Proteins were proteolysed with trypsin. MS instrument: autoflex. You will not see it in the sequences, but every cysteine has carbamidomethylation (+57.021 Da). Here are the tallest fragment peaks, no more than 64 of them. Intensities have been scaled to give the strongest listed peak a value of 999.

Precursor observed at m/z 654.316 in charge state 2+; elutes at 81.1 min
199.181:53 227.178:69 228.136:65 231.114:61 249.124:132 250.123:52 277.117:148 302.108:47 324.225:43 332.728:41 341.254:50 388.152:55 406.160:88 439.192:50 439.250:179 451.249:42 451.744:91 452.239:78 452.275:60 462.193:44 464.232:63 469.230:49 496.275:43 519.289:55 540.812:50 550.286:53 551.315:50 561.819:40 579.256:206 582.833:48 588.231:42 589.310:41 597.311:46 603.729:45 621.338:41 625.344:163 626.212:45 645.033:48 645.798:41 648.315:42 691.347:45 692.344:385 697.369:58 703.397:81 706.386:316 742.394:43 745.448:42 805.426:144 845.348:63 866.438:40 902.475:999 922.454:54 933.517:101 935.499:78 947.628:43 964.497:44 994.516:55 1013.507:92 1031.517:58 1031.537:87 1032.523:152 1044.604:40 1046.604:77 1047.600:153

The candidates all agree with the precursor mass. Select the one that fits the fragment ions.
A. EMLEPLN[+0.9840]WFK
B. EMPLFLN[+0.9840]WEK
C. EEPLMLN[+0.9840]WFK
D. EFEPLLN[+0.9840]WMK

Answer: D
A count of matched b and y ions gives 1 for A, 0 for B, 1 for C and 9 for D.

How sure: 0.99
What each peak is: 464.232 = y3, 579.256 = y4, 692.344 = y5, 805.426 = y6, 902.475 = y7, 451.744 = y7 2+, 1031.517 = y8, 277.117 = b2, 406.160 = b3, 1013.507 = y8-H2O, 388.152 = b3-H2O, 249.124 = a2, 645.798 = precursor-NH3 2+, 324.225 = PLL internal